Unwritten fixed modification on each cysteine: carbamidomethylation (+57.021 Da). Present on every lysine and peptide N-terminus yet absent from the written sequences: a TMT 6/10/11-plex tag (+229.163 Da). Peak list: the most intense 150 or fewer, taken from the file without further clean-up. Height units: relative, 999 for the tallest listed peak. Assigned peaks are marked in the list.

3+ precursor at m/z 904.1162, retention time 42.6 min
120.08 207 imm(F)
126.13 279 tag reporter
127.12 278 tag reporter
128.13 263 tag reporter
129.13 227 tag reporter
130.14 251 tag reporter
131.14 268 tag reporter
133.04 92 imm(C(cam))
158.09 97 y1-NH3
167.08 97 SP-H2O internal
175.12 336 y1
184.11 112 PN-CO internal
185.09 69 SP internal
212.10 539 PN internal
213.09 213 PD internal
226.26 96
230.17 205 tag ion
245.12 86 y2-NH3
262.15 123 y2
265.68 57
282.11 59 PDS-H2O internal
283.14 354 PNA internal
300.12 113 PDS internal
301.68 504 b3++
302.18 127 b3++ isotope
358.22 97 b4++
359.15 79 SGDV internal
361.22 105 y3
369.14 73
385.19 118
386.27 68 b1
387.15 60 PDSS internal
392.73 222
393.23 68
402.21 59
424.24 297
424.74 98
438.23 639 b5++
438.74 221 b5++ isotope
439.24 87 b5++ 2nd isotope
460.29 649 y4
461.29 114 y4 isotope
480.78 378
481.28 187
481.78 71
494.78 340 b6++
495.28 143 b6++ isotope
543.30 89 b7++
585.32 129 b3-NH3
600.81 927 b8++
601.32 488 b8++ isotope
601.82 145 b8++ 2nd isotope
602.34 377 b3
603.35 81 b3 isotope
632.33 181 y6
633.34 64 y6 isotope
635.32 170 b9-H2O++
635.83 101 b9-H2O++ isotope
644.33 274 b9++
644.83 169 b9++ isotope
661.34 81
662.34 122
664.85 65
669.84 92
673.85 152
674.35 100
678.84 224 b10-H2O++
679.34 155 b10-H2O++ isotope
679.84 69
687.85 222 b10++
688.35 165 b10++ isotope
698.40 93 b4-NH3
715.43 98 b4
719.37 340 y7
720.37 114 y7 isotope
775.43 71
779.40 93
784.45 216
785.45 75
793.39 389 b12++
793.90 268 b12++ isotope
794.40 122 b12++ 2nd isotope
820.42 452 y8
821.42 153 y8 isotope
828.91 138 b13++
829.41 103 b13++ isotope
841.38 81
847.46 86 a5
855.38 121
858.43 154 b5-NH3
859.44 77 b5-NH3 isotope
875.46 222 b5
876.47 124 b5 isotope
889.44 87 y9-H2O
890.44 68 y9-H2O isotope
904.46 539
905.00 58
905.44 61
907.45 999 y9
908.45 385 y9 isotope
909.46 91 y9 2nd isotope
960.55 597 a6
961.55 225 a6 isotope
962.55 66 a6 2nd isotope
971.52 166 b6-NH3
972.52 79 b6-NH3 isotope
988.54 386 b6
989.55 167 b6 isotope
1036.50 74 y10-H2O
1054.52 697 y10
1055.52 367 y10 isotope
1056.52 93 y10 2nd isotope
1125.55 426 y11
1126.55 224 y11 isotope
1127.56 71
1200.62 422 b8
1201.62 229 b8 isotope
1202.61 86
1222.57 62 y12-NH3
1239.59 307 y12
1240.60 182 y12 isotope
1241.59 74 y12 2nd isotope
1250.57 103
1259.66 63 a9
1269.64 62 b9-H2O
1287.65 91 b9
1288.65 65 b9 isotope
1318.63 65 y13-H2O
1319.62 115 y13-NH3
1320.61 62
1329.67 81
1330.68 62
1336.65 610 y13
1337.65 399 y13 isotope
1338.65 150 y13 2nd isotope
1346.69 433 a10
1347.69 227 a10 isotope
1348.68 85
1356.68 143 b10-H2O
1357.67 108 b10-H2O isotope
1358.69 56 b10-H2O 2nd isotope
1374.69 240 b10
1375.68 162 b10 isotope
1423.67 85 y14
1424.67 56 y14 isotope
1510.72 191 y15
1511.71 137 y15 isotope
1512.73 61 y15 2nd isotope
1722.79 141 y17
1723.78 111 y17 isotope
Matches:
- RTDICLPDSSPNAFSTSGDVVSR, 99%
PTMs: only the fixed ones
Molecular formula: C110[13C]4H185N32[15N]O41S
Calculated mass: 2709.3231 Da
Error: +1.4 ppm
Backbone bonds with an ion: 20 of 22
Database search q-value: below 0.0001
From protein: Protein salvador homolog 1 (SAV1, Q9H4B6)
Residues the ladder does not order: T2-D3, G18-D19

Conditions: The analysed material came from Homo sapiens. Sample conditions: strain: SaOS-2; material: osteosarcoma cells; tmt mix: MST4 overexpression and empty vector control, three replicates each. Cleavage enzyme: trypsin. The peptide ions were fragmented by HCD; the mass spectrometer was Orbitrap Fusion.